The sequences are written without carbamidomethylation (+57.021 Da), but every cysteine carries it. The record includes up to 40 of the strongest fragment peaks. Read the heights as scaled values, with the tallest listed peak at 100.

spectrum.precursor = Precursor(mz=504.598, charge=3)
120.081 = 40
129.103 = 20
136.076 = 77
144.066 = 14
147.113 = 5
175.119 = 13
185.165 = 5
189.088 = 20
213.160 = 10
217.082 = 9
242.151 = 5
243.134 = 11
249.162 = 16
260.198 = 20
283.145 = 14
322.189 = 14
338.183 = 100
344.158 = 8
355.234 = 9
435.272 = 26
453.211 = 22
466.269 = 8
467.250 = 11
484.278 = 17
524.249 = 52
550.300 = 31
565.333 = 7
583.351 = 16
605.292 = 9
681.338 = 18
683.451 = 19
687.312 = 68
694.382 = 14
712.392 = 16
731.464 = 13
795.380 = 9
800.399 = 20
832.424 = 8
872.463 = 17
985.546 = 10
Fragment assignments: immonium Y 136.076; y1 175.119; b2 242.151; int. LE 243.134; y2 338.183; y5^2 344.158; b3 355.234; y3 453.211; b4-H2O 466.269; b4-NH3 467.250; b4 484.278; y4 524.249; b5-H2O 565.333; b5 583.351; y5 687.312; b6-H2O 694.382; b6 712.392; y6 800.399
Interpretation: QLLEVELYADYR [high, 99%]
Modified residues: none
Chemical formula: C69H106N16O22
Calculated mass: 1510.7668 Da
Explained intensity: 58%
Bond coverage: 10 of 11
Protein: Seipin (BSCL2, Q96G97)
Position in protein: 177-188
Measured neutral mass: 1510.772 Da
Residues the ladder does not order: Q1-L2

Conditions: The sample under study is from Homo sapiens. Proteolysis: trypsin. How were the ions fragmented? By HCD.